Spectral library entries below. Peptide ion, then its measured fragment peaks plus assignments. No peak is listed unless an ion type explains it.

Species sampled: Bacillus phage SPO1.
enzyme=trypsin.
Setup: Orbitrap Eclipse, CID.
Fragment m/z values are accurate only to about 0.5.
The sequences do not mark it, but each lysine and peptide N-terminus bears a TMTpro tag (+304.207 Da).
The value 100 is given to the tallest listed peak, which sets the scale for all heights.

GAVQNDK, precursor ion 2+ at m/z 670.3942
mz[451.02]=100(y1)  mz[889.12]=88(b6)  mz[907.26]=29(y5)
mz[532.13]=27(b3)  mz[890.14]=19(b6 iso1)  mz[808.16]=17(y4)
mz[660.06]=16(b4)  mz[362.07]=11(b1)  mz[533.00]=7(b3 iso1)
Confidence: near certain

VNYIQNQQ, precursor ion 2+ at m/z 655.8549
mz[794.20]=100(b4)  mz[922.31]=87(b5)  mz[647.01]=74(prec-H2O²⁺)
mz[1164.43]=53(b7)  mz[516.94]=51(y4)  mz[388.98]=42(y3)
mz[1036.35]=35(b6)  mz[681.07]=24(b3)  mz[518.14]=22(b2)
mz[404.08]=19(b1)  mz[907.13]=18(y7)  mz[500.06]=16(b2-H2O)
mz[795.37]=13(b4 iso1)  mz[1165.47]=10(b7 iso1)  mz[256.95]=6(y2-H2O)
mz[1037.24]=5(b6 iso1)  mz[793.14]=4(y6)
Confidence: near certain

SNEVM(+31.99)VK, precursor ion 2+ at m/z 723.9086
mz[996.28]=100(b6)  mz[635.16]=87(b3)  mz[451.13]=80(y1)
mz[715.06]=72(prec-H2O²⁺)  mz[812.21]=68(y4)  mz[1055.22]=48(y6)
mz[896.96]=42(b5)  mz[550.07]=36(y2)  mz[713.31]=35(y3)
mz[392.14]=22(b1)  mz[452.11]=16(y1 iso1)  mz[941.29]=16(y5)
mz[734.04]=14(b4)  mz[506.15]=10(b2)  mz[607.18]=9(a3)
mz[695.15]=9(y3-H2O)  mz[997.30]=7(b6 iso1)  mz[478.13]=7(a2)
Confidence: very likely